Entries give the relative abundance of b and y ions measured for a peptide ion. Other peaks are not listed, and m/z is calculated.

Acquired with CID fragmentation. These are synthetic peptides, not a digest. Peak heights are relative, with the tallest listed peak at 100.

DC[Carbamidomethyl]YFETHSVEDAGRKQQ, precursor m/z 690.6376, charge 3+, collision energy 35
276.065 8 b2
344.198 10 y6++
401.712 2 y7++
439.128 6 b3
466.233 1 y8++
515.767 3 y9++
520.693 1 b8++
559.331 9 y4
570.227 2 b9++
586.197 3 b4
616.353 5 y5
627.813 12 y11++
634.748 6 b10++
678.337 40 y12++
715.239 1 b5
727.780 2 b12++
742.858 30 y13++
756.291 2 b13++
802.417 5 y7
816.287 71 b6
834.341 3 b14++
898.389 100 b15++
931.459 6 y8
953.346 14 b7
962.418 31 b16++
1030.528 2 y9
1117.560 1 y10
1139.446 1 b9
1268.489 2 b10
1383.516 3 b11

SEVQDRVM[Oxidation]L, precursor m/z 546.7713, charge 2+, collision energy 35
217.082 31 b2
279.137 31 y2
316.150 15 b3
378.206 12 y3
389.200 2 y6++
407.706 3 b7++
438.734 56 y7++
444.209 6 b4
481.224 100 b8++
503.255 1 y8++
534.307 9 y4
559.236 3 b5
649.334 36 y5
715.337 16 b6
777.392 47 y6
814.405 51 b7
876.461 31 y7
961.441 3 b8

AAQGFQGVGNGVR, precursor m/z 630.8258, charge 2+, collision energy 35
271.140 10 b3
274.187 3 y2
301.174 2 y6++
328.162 9 b4
331.209 19 y3
445.252 4 y4
467.249 2 y9++
475.230 34 b5
495.759 2 y10++
502.273 30 y5
559.789 100 y11++
595.307 5 y12++
601.342 5 y6
603.289 45 b6
658.363 29 y7
660.310 13 b7
759.378 69 b8
786.422 18 y8
816.400 19 b9
930.443 3 b10
933.490 5 y9
990.512 17 y10
1086.533 4 b12

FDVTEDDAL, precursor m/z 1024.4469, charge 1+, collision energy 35
433.193 1 y4
463.219 2 b4
562.235 6 y5
592.261 8 b5
663.283 13 y6
707.288 16 b6
762.352 6 y7
822.315 82 b7
877.379 3 y8
893.352 100 b8

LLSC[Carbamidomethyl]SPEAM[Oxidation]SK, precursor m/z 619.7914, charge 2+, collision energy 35
227.175 16 b2
234.145 4 y2
314.207 8 b3
339.660 1 y6++
381.180 5 y3
383.176 2 y7++
452.217 15 y4
463.191 5 y8++
474.238 8 b4
506.707 83 y9++
561.270 14 b5
563.249 10 y10++
581.260 2 y5
678.313 67 y6
765.345 48 y7
787.365 4 b7
858.403 3 b8
925.375 24 y8
1005.438 6 b9
1012.407 100 y9
1092.470 3 b10
1125.491 2 y10

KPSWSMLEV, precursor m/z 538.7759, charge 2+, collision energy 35
480.236 100 b8++
499.266 2 b4
717.339 2 b6
830.423 6 b7
959.466 12 b8

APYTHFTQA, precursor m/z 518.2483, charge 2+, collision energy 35
169.097 4 b2
218.114 10 y2
302.148 2 y5++
319.161 8 y3
332.160 4 b3
359.171 2 b6++
409.695 7 b7++
433.208 4 b4
434.203 12 y7++
466.230 21 y4
473.725 100 b8++
482.730 63 y8++
570.267 13 b5
603.289 4 y5
704.336 7 y6
717.336 14 b6
818.383 32 b7
867.400 18 y7
946.442 2 b8
964.452 2 y8

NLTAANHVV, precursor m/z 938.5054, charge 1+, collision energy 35
354.214 3 y3
468.257 3 y4
471.256 1 b5
539.294 2 y5
585.299 2 b6
610.331 4 y6
711.378 7 y7
722.358 34 b7
821.426 100 b8
824.462 3 y8

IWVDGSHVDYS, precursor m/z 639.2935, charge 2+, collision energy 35
269.113 9 y2
300.171 46 b2
384.140 2 y3
399.239 8 b3
483.209 3 y4
489.712 2 y9++
505.241 9 b9++
514.266 7 b4
571.287 2 b5
582.751 8 y10++
586.772 54 b10++
620.267 10 y5
658.320 1 b6
707.299 2 y6
764.321 15 y7
795.378 6 b7
879.348 45 y8
894.447 10 b8
978.416 100 y9
1009.474 33 b9
1164.496 5 y10
1172.537 5 b10

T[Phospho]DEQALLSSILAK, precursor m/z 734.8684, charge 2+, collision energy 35
218.150 14 y2
297.048 1 b2
331.234 18 y3
426.091 7 b3
444.318 22 y4
458.297 5 y9++
522.327 12 y10++
531.350 49 y5
554.149 7 b4
586.848 13 y11++
618.382 100 y6
625.187 18 b5
644.361 3 y12++
844.550 58 y8
851.355 7 b7
915.587 44 y9
938.387 6 b8
1025.419 1 b9
1043.646 35 y10
1138.503 3 b10
1172.688 5 y11
1251.587 5 b11
1322.624 5 b12

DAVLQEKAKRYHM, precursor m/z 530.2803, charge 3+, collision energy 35
187.071 9 b2
286.140 10 b3
287.117 2 y2
392.714 1 b7++
399.224 2 b4
403.211 3 y6++
450.181 1 y3
467.258 8 y7++
492.280 34 b9++
570.330 1 b10++
595.809 22 y9++
606.282 2 y4
651.862 3 b11++
652.351 100 y10++
656.325 4 b6
701.885 56 y11++
720.391 27 b12++
734.377 2 y5
737.403 2 y12++
805.414 2 y6

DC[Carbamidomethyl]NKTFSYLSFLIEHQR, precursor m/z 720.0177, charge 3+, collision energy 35
220.622 2 y3++
276.065 5 b2
303.178 8 y2
310.129 1 b5++
341.685 4 y5++
383.663 2 b6++
390.108 2 b3
398.227 5 y6++
427.179 1 b7++
440.236 19 y3
471.761 5 y7++
508.711 2 b8++
515.277 10 y8++
518.203 6 b4
565.253 4 b9++
569.279 31 y4
571.819 8 y9++
608.769 8 b10++
619.250 7 b5
653.351 8 y10++
682.363 100 y5
696.867 12 y11++
738.845 5 b12++
766.319 4 b6
770.401 6 y12++
795.447 25 y6
820.925 44 y13++
853.351 10 b7
859.908 5 b14++
884.973 15 y14++
928.438 12 b15++
941.994 12 y15++
942.516 31 y7
992.467 11 b16++
1016.414 10 b8
1029.548 17 y8
1129.498 3 b9
1142.632 2 y9
1216.530 3 b10
1363.599 3 b11
1476.683 2 b12